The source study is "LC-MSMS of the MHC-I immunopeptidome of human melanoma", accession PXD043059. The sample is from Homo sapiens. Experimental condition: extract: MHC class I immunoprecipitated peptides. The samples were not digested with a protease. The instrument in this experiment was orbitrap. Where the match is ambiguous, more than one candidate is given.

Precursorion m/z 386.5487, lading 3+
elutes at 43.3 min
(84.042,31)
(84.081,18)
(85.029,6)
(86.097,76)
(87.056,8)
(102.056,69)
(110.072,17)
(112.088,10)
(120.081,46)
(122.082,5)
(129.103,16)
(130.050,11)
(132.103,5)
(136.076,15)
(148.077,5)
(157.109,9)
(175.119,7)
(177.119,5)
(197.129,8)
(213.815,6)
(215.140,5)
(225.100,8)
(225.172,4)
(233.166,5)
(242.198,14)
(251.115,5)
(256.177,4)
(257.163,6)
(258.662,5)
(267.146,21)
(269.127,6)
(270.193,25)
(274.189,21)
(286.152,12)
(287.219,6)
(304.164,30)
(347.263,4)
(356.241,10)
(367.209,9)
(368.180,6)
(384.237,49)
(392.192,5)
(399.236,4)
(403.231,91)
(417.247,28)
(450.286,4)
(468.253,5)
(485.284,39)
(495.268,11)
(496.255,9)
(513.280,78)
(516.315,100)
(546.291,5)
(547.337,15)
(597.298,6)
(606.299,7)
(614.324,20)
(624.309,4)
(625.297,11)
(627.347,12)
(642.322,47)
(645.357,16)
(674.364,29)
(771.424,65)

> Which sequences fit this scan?
  RINEEIERV (confident)

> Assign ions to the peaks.
274.189 y2 +RV, 403.231 y3 +E, 516.315 y4 +I, 258.662 y4^2, 645.357 y5 +E, 270.193 b2 +RI, 384.237 b3 +N, 513.280 b4 +E, 642.322 b5 +E, 256.177 y2-H2O, 257.163 y2-NH3, 627.347 y5-H2O, 367.209 b3-NH3, 495.268 b4-H2O, 496.255 b4-NH3, 624.309 b5-H2O, 625.297 b5-NH3, 242.198 a2, 356.241 a3, 485.284 a4, 614.324 a5, 286.152 int ER, 399.236 int IER, 86.097 L/I immonium, 87.056 N immonium, 102.056 E immonium, 112.088 R-NH3 immonium

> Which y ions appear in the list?
y2, y3, y4 and y5.